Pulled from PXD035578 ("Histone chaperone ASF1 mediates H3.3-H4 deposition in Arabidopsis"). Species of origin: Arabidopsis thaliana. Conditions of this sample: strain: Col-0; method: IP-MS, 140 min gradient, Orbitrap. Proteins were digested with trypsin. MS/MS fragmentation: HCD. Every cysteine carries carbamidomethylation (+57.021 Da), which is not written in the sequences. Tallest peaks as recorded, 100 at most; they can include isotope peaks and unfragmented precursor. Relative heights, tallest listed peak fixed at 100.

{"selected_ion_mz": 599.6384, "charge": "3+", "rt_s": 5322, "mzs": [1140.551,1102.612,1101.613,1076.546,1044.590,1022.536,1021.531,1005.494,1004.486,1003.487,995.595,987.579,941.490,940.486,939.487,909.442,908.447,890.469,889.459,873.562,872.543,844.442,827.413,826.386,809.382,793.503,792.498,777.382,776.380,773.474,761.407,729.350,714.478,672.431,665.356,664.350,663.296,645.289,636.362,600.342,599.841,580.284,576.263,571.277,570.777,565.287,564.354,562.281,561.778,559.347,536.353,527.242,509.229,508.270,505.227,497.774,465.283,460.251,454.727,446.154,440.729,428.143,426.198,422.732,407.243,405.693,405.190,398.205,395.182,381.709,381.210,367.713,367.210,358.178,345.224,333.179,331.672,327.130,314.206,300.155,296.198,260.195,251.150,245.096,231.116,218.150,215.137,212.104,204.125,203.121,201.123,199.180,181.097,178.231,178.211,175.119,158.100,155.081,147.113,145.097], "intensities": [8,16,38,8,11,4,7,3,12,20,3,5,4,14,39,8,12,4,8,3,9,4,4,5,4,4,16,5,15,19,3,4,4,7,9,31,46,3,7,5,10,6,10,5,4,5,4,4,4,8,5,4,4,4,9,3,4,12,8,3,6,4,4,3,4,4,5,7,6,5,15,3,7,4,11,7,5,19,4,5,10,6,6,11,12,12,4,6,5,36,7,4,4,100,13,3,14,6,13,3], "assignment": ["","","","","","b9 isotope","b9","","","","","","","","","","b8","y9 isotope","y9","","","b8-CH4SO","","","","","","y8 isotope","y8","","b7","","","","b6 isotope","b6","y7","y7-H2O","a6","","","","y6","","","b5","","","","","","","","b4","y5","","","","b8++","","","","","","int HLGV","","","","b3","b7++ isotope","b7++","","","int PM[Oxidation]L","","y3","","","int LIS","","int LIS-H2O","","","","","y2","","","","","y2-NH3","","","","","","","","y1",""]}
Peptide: WAHLGVPM[Oxidation]LISAGDDAK (0.99)
Elemental formula: C80H125N21O24S
Monoisotopic mass: 1795.8927 Da
Backbone bonds with an ion: 13 of 16